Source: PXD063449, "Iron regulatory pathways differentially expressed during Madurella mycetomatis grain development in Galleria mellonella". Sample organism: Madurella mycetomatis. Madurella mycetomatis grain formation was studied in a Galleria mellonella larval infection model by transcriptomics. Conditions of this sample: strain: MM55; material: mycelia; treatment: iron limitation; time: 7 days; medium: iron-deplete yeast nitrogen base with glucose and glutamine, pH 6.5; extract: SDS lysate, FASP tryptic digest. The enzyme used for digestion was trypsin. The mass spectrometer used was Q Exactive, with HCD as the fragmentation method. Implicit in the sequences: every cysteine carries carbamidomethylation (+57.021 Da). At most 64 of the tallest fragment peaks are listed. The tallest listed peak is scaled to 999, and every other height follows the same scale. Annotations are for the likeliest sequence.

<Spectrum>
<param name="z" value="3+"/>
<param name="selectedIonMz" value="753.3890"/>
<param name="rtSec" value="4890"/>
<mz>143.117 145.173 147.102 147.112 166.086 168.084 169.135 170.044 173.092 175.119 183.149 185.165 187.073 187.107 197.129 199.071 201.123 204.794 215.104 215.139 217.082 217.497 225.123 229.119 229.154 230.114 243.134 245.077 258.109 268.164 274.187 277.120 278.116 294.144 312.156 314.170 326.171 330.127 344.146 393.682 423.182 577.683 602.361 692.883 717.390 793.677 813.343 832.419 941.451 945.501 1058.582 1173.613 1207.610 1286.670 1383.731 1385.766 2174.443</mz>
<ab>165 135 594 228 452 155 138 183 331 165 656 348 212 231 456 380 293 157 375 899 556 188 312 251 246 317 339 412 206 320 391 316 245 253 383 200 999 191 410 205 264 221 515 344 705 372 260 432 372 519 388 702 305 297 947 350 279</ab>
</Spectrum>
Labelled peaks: 175.119 = y(1), 274.187 = y(2), 602.361 = y(5), 717.390 = y(6), 832.419 = y(7), 945.501 = y(8), 1058.582 = y(9), 1173.613 = y(10), 243.134 = b(2), 225.123 = b(2)-H2O, 312.156 = b(3)-H2O, 215.139 = a(2), 326.171 = int(PID), 344.146 = int(LDD)
Putative peptide: ELSELTAMPIDLLDDAKEVR
Conf.: 99%
Could also be: none in contention
Formula: C97H164N24O35S
Calculated monoisotopic mass: 2257.1512 Da
Matched intensity: 35%
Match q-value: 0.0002
From protein: ATPase family AAA domain-containing protein 3B (MMYC01_203380, A0A175WB14)
Species: Madurella mycetomatis
Residues the ladder does not order: E1-L2, S3-I10, A16-E18